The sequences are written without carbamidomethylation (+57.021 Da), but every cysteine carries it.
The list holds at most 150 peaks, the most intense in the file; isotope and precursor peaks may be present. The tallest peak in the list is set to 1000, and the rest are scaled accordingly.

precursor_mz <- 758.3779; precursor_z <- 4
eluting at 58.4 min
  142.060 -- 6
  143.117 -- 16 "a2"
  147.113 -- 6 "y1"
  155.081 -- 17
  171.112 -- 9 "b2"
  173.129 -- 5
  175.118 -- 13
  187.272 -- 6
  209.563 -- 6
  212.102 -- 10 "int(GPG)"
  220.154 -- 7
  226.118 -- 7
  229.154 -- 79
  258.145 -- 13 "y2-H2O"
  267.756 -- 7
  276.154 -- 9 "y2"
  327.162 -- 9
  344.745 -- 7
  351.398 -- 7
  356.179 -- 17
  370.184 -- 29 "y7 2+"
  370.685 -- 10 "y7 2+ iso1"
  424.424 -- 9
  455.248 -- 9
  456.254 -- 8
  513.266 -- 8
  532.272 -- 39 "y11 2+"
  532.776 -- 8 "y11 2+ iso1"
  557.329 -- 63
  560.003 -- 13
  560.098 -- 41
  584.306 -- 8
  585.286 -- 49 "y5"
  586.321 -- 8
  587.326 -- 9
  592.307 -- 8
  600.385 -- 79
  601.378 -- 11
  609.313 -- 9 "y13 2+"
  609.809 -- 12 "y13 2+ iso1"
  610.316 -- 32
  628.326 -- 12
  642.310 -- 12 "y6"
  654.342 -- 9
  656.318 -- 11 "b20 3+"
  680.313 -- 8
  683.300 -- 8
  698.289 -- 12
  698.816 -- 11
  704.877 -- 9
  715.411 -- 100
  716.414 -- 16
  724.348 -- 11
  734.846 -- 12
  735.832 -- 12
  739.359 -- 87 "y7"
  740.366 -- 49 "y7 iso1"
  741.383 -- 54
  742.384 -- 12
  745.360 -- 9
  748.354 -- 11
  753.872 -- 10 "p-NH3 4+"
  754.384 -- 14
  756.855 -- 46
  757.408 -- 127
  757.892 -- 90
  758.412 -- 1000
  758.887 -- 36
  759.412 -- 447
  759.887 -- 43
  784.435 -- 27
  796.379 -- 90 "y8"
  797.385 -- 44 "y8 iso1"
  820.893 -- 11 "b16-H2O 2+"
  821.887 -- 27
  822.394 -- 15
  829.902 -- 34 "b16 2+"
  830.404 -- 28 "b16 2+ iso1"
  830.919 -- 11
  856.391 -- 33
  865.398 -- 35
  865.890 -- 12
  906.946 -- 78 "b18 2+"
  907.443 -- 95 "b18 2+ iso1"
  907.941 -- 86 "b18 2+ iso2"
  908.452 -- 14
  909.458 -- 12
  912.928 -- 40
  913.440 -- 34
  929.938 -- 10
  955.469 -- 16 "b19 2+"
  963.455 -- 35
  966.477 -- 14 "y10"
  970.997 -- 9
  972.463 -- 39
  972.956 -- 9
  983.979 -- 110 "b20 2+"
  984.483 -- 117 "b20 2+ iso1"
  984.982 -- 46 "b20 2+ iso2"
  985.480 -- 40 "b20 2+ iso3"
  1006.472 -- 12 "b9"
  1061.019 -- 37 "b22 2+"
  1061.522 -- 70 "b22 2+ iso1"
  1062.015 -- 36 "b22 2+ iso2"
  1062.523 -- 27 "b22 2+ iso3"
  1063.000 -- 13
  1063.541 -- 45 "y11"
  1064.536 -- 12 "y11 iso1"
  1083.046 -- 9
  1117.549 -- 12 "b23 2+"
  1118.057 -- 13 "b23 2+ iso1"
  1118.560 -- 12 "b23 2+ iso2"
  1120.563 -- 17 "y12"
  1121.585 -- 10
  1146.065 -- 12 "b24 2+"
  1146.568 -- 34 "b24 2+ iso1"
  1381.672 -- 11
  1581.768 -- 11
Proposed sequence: GLECPALQHRPSPASGPGPGPGLGPGPPDEK picked at isotope +1 (0.90)
Modified residues: only the fixed ones
Chemical formula: C131H205N39O42S
Calculated mass: 3028.4825 Da
Cleavages seen: 14 of 30
Protein's organism: Homo sapiens
Neutral mass: 3029.482 Da (M+1 peak)

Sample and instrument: organism=Homo sapiens. Sample details: strain: NB4; material: cells; medium: RPMI-1640; method: label-free nanoLC-MS/MS, Q Exactive, Top10 HCD. Enzymatic digestion was performed using trypsin. Fragmentation by HCD.